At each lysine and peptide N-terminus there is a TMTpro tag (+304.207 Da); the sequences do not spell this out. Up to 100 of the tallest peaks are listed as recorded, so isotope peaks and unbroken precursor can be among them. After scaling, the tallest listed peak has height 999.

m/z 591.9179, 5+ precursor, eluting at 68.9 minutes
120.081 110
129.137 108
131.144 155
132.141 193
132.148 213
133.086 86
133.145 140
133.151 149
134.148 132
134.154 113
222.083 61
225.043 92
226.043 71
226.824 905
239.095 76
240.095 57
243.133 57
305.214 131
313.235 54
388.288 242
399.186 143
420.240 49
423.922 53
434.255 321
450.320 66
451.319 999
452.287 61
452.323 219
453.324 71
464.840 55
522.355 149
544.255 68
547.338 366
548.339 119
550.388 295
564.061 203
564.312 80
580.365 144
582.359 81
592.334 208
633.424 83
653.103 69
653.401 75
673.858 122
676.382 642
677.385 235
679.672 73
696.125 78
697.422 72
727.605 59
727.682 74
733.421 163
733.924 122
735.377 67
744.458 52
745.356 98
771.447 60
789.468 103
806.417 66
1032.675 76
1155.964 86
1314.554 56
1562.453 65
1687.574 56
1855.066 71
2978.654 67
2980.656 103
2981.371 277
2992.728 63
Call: EIELEDKFENM[+15.9949]GAQM[+15.9949]VK - confident, 99%
Mods: oxidation on M11 and oxidation on M15
Elemental formula: C110[13C]21H214N24[15N]6O41S2
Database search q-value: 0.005
Measured neutral mass: 2954.553 Da
Identified fragments:
120.081: Imm-F
129.137: tag reporter
131.144: tag reporter
132.141: tag reporter
132.148: tag reporter
133.145: tag reporter
133.151: tag reporter
134.148: tag reporter
134.154: tag reporter
305.214: tag ion
434.255: b1
451.319: y1
452.323: y1 iso1
453.324: y1 iso2
547.338: b2
548.339: b2 iso1
550.388: y2
633.424: y3-CH4SO
676.382: b3
677.385: b3 iso1
697.422: y3
733.421: b7 2+
733.924: b7 2+ iso1
789.468: b4

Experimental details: The enzyme used for digestion was trypsin. Spectra from Orbitrap Fusion Lumos.